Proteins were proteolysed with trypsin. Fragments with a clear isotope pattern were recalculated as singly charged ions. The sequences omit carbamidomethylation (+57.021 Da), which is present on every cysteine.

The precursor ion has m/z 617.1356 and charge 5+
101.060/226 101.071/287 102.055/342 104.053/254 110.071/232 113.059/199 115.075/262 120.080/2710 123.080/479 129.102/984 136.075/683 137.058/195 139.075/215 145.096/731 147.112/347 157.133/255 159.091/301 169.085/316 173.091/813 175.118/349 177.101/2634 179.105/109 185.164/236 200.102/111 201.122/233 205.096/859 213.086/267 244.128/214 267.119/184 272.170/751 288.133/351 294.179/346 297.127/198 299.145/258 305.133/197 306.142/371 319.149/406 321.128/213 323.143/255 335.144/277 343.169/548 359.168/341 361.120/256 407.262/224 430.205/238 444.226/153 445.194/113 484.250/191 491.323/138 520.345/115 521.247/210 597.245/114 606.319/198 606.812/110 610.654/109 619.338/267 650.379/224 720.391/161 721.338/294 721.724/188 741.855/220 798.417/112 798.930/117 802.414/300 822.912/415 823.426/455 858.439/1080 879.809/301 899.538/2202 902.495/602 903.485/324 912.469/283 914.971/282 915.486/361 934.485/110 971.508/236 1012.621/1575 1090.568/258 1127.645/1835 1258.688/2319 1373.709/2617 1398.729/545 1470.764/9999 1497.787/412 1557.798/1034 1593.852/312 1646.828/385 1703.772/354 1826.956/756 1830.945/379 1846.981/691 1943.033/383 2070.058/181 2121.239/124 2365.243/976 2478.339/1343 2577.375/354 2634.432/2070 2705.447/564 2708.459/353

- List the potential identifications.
  1) GFTAAGVLSAHKIIASSPDMDLPTVSALRR (99%)

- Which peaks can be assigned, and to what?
  1470.764 is y13, 120.080 is Imm-F, 177.101 is a2, 1373.709 is y12, 1258.688 is y11, 899.538 is y8, 2634.432 is y25, 1127.645 is y10, 1012.621 is y9, 2478.339 is y23, 858.439 is y16^2, 1557.798 is y14, 2365.243 is y22, 205.096 is b2, 173.091 is int. TA, 145.096 is int. TA-CO, 902.495 is y26^3, 2705.447 is y26, 822.912 is y15^2, 306.142 is b3, 2577.375 is y24, 288.133 is b3-H2O, 175.118 is y1, 359.168 is b4-H2O, 903.485 is b19-H2O^2, 1593.852 is b17-H2O, 912.469 is b19^2, 914.971 is y17^2, 213.086 is int. PD, 104.053 is Imm-M, 430.205 is b5-H2O, 971.508 is y18^2, 201.122 is int. LS, 110.071 is Imm-H, 244.128 is int. TAA, 200.102 is int. AAG

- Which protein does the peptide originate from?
  Pyrroline-5-carboxylate reductase 2 (Pycr2, Q922Q4, Mus musculus), residues 18 to 47.

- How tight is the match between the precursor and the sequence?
  Referenced to the computed m/z of 617.1361, the error is -0.8 ppm.

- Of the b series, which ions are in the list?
  b2, b3 and b19.